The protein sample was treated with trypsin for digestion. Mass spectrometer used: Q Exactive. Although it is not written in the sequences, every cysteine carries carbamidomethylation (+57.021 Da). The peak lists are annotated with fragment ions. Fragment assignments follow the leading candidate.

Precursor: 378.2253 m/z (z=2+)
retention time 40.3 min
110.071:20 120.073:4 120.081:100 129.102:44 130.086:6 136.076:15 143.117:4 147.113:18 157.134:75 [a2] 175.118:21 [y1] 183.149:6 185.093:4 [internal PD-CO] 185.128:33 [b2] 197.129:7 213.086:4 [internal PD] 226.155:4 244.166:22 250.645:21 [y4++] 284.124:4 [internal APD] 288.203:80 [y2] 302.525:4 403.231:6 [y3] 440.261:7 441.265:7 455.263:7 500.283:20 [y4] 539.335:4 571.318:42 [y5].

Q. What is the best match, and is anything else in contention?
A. AIAPDLR (almost certain)

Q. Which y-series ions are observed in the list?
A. y1, y2, y3, y4 and y5.

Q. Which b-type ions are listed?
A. b2.

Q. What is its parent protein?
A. soluble epoxide hydrolase (LOC101260234, A0A3Q7GSR9), residues 55 to 61; the same sequence is also encoded elsewhere (other genes: 1).